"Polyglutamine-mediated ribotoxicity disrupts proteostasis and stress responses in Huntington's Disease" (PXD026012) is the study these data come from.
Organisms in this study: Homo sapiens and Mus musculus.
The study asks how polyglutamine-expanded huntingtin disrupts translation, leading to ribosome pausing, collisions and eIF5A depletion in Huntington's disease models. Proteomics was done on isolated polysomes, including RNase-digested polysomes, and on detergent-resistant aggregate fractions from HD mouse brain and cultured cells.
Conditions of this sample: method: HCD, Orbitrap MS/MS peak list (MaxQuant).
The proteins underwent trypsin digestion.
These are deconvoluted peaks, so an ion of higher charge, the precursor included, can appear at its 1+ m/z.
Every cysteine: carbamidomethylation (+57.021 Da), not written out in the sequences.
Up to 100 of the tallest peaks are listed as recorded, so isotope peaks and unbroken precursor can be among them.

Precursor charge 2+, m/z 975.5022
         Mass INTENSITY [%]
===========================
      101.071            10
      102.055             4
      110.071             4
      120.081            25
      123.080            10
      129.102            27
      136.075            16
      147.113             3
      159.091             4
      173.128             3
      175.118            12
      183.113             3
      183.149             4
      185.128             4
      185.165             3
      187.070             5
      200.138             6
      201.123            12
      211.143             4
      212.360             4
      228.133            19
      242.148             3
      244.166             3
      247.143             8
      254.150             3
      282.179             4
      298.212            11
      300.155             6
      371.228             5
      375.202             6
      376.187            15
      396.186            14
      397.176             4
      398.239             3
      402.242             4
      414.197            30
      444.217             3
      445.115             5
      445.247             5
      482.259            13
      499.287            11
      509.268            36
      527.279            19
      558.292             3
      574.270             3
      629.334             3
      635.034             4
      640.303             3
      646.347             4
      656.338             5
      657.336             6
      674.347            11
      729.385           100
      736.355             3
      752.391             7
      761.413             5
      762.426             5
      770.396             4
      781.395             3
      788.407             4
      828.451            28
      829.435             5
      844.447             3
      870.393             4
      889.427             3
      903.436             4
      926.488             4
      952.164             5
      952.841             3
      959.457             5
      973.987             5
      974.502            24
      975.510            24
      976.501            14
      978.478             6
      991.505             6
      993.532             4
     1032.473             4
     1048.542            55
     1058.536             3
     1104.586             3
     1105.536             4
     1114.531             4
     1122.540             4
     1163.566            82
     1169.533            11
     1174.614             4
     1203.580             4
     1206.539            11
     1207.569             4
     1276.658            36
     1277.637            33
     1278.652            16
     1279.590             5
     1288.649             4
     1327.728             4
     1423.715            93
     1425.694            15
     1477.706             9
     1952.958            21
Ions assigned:
  102.055 a1
  120.081 immonium F
  136.075 immonium Y
  175.118 y1
  187.070 b2
  200.138 int. IN-CO
  228.133 int. IN
  300.155 b3
  375.202 int. NIF
  376.187 int. FLD
  396.186 b4-H2O
  398.239 int. GINI
  402.242 y3
  414.197 b4
  499.287 a5
  509.268 b5-H2O
  527.279 b5
  656.338 b6-H2O
  674.347 b6
  729.385 y6
  770.396 b7-NH3
  828.451 y7
  991.505 y8
  1048.542 y9
  1122.540 b10
  1163.566 y10
  1276.658 y11
  1423.715 y12
Potential peptides:
- EGINIFLDGYVPTENLR - 99%
Mods: none; Formula: C88H136N22O28; Calculated mass: 1948.9894 Da; Mass error: +0.2 ppm; Intensity explained: 57%; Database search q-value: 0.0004; Measured neutral mass: 1948.990 Da